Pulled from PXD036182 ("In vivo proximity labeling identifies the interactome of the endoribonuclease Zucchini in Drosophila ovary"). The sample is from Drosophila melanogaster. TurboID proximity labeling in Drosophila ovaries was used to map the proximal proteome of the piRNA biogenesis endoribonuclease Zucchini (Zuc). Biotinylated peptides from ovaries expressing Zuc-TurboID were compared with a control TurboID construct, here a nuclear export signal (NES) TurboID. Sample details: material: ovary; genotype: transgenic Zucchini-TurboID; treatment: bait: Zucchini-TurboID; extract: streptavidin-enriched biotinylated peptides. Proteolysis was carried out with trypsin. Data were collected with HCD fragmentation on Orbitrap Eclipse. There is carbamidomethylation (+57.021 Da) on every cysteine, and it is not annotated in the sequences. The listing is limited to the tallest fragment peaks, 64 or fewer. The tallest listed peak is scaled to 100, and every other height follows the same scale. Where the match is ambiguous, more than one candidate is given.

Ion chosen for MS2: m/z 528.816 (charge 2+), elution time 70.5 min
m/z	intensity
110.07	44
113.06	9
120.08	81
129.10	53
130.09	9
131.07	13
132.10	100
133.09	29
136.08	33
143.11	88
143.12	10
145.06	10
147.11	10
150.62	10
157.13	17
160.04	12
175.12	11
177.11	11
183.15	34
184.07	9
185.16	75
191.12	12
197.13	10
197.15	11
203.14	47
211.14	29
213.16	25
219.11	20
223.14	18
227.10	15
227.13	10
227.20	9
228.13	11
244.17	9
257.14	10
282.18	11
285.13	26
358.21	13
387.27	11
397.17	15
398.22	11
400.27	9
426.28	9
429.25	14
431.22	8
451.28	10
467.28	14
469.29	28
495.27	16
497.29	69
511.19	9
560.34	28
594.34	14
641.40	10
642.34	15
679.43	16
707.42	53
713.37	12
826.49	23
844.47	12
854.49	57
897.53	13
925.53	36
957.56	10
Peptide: VIFHPIFAL
Estimated probability: 99%
Chemical formula: C55H81N11O10 | Calculated monoisotopic mass: 1055.6168 Da | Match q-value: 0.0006 | Organism: Drosophila melanogaster
Assigned peaks:
- y1, 132.10
- imm. F, 120.08
- a2, 185.16
- b4, 497.29
- b7, 854.49
- b6, 707.42
- y2, 203.14
- imm. H, 110.07
- b8, 925.53
- PI-28 internal, 183.15
- PI internal, 211.14
- a4, 469.29
- y5, 560.34
- FH internal, 285.13
- b2, 213.16
- FA internal, 219.11
- a6, 679.43
- IFHP internal, 495.27
- b5, 594.34
- PIFA internal, 429.25
- a8, 897.53
- PIF internal, 358.21
- y7, 844.47
- FA-28 internal, 191.12
- IFH internal, 398.22
- FH-28 internal, 257.14
- y8, 957.56